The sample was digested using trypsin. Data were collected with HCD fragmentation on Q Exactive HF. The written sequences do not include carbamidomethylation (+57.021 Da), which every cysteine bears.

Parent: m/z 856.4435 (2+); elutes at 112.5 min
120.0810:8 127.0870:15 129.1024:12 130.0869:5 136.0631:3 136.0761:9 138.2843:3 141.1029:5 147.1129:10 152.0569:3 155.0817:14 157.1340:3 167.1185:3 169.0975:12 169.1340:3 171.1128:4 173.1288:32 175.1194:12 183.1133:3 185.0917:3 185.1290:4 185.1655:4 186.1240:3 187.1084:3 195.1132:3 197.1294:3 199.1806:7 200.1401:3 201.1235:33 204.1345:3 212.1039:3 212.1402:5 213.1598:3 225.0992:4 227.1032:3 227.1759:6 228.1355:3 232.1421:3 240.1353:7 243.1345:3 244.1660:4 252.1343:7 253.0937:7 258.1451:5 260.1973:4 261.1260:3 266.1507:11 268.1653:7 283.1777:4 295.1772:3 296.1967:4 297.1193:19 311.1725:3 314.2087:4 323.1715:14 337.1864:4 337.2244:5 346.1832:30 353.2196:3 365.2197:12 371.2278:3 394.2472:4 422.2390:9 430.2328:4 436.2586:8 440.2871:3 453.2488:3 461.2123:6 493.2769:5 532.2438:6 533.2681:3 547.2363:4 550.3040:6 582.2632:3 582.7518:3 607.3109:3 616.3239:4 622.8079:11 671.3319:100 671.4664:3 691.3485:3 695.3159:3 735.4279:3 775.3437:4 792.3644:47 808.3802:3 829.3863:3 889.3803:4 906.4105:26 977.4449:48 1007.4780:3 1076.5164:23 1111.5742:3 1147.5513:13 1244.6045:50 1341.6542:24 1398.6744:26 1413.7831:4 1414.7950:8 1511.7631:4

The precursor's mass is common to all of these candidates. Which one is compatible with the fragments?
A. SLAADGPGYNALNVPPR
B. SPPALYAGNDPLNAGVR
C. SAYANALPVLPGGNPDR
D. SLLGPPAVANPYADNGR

SLLGPPAVANPYADNGR, option D. Count of matched b and y ions: 4 for A, 2 for B, 2 for C and 20 for D.

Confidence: 99%
Peak assignments: {"y_13++": 671.3319, "y_12": 1244.6045, "y_9": 977.4449, "y_7": 792.3644, "b_2": 201.1235, "a_2": 173.1288, "y_3": 346.1832, "y_14": 1398.6744, "y_8": 906.4105, "y_13": 1341.6542, "y_10": 1076.5164, "int. GP-CO": 127.0870, "int. GP": 155.0817, "int. GPPA": 323.1715, "y_11": 1147.5513, "int. LGPP": 365.2197, "y_1": 175.1194, "int. PA": 169.0975, "int. PPA": 266.1507, "y_12++": 622.8079, "Y immonium": 136.0761, "int. PPAVA": 436.2586, "int. LL-CO": 199.1806, "int. GPP": 252.1343, "int. LGP": 268.1653, "y_5": 532.2438, "int. LL": 227.1759, "y_4": 461.2123, "int. PA-CO": 141.1029, "b_3": 314.2087, "b_3-H2O": 296.1967, "y_15": 1511.7631, "int. LG": 171.1128, "y_8-NH3": 889.3803, "y_7-NH3": 775.3437, "int. PP": 195.1132, "b_2-H2O": 183.1133, "int. PAVAN": 453.2488, "y_6": 695.3159, "b_4-H2O": 353.2196, "y_2": 232.1421, "b_4": 371.2278, "int. PP-CO": 167.1185, "int. PY": 261.1260, "int. NP": 212.1039}